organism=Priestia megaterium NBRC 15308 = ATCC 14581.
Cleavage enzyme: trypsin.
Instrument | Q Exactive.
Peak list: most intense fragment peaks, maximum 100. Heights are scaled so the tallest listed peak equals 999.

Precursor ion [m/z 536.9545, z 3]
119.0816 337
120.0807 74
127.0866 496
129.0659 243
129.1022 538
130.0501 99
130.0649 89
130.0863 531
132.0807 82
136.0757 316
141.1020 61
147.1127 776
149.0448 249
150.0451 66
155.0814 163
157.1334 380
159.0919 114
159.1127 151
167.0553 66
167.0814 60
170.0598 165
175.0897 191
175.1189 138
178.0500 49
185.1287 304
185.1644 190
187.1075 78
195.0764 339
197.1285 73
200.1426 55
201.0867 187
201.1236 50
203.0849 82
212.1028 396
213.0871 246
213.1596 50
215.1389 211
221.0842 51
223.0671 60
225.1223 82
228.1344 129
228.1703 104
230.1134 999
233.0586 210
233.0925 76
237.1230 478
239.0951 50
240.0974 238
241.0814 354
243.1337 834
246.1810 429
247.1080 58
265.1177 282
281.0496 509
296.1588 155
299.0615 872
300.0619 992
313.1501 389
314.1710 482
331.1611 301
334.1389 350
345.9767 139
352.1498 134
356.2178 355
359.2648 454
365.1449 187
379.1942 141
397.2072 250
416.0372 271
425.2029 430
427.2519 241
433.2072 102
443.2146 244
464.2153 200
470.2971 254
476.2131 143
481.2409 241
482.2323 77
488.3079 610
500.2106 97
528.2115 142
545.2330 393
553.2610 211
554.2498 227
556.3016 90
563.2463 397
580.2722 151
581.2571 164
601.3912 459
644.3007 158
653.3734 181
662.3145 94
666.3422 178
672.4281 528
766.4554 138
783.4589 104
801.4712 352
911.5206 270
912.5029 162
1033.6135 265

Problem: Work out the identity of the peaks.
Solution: y1 +K (147.1127), y2 +V (246.1810), y3 +L (359.2648), y4 +E (488.3079), y5 +I (601.3912), y6 +A (672.4281), y7 +E (801.4712), b2 +TQ (230.1134), b3 +T (331.1611), b5 +YS (581.2571), y1-H2O (129.1022), y1-NH3 (130.0863), y2-H2O (228.1703), y4-H2O (470.2971), y7-H2O (783.4589), y8-H2O (911.5206), y8-NH3 (912.5029), b2-H2O (212.1028), b2-NH3 (213.0871), b3-H2O (313.1501), b4-H2O (476.2131), b5-H2O (563.2463), b6-H2O (662.3145), a5 (553.2610), internal-EAI-H2O (296.1588), internal-EAI (314.1710), internal-TYS-H2O (334.1389), internal-TYS (352.1498), internal-IEL (356.2178), internal-AIEL (427.2519), internal-EAIE (443.2146), imm. Y (136.0757)

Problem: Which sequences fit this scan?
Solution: TQTYSVQEAIELVK
Confidence in the match: 99%

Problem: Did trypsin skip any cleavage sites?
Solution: Missed sites: 0.